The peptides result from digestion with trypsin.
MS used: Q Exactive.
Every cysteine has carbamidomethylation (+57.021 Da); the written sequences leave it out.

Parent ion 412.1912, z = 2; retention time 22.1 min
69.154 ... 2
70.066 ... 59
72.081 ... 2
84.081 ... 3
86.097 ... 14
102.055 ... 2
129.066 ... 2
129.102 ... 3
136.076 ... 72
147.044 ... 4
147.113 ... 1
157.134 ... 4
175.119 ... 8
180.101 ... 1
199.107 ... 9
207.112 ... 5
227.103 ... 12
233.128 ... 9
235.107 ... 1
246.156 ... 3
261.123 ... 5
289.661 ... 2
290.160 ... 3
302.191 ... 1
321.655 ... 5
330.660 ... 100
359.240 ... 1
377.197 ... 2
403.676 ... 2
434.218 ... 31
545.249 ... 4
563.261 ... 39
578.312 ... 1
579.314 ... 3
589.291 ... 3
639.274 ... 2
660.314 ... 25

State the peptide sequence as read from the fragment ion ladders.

For precursor m/z 412.1912 and charge 2+: neutral mass 822.368 Da.

y series from the C-terminal end, starting value H2O + H+ (19.018):
y1 175.119: +156.101 = R
y2 246.156: +71.037 = A
y3 377.197: +131.041 = M
y4 434.218: +57.021 = G
y5 563.261: +129.043 = E
y6 660.314: +97.053 = P
From the final y ion to the full peptide (MH+): 163.06 = Y

We match the spectrum to YPEGMAR, calculated mass 822.369 Da.

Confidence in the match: near certain, 99%
Ion assignments:
m/z 175.12: y(1)
m/z 246.16: y(2)
m/z 377.20: y(3)
m/z 434.22: y(4)
m/z 563.26: y(5)
m/z 660.31: y(6)
m/z 330.66: y(6)²⁺
m/z 261.12: b(2)
m/z 545.25: y(5)-H2O
m/z 321.66: y(6)-H2O²⁺
m/z 233.13: a(2)
m/z 403.68: precursor-NH3²⁺
m/z 199.11: internal PE-CO
m/z 227.10: internal PE
m/z 70.07: imm P
m/z 102.06: imm E
m/z 136.08: imm Y